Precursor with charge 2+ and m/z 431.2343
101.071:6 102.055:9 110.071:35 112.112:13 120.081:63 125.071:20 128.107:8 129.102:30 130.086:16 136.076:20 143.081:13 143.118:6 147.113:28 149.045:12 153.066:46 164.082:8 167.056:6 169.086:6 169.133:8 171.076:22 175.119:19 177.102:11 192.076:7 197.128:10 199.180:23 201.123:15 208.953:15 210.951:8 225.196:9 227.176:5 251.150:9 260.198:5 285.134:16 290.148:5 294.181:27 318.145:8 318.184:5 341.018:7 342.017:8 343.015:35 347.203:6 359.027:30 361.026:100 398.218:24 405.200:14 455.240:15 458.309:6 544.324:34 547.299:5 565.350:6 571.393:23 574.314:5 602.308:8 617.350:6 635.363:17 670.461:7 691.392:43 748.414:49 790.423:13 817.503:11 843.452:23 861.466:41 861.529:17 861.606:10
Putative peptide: [+42.0106]-AGFIHFK
Assignment confidence: 0.85
Also possible: something unlisted (0.15)
Molecular formula: C43H60N10O9; Precursor mass error: -0.5 ppm; Explained intensity: 44%; Bonds covered: 5 of 6; Order taken from the database: I4-H5
Annotated peaks:
147.113  y1
294.181  y2
544.324  y4
691.392  y5
748.414  y6
171.076  b2
318.145  b3
129.102  y1-18
130.086  y1-17
153.066  b2-18
143.081  a2
290.148  a3
861.466  precursor
318.184  GFI internal
398.218  FIH internal
455.240  GFIH internal
110.071  imm(H)
120.081  imm(F)

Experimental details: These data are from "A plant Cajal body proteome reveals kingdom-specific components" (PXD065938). Sample species: Nicotiana benthamiana. Recorded for this sample: material: leaf nuclear fractions and isolated Cajal bodies; extract: fluorescence-activated sorted nuclei and particles, crosslink reversed; method: label-free, Orbitrap Exploris 480, top20 HCD; pooled peak list. Proteins were proteolysed with trypsin. Peaks come from MaxQuant's processed lists, in which most multiply charged fragments are given as 1+.